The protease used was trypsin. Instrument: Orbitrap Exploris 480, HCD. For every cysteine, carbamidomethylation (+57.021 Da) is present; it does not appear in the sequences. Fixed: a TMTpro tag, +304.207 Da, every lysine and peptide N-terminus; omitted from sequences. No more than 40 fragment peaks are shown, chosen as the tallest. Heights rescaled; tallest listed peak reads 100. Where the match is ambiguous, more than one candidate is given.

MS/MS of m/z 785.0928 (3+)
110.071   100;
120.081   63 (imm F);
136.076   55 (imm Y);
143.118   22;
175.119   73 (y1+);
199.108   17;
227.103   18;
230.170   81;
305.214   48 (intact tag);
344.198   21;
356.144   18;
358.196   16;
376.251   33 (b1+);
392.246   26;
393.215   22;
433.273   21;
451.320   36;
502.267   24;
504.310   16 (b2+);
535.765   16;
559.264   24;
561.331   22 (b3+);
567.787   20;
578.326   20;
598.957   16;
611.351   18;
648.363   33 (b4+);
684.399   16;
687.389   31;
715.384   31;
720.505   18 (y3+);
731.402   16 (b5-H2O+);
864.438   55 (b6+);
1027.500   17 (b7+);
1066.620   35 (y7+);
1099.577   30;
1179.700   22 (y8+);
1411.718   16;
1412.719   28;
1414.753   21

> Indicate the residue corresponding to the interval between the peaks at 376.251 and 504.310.
For a gap of 128.059, the match is glutamine (Q), with residue mass 128.059.

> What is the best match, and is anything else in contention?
{"AQGSTDYFLSSGDKIR": "99%"}

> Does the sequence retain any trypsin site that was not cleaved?
The chain stayed uncut after K14, which makes 1.

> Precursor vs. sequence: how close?
Computed m/z 785.0930, giving -0.2 ppm error.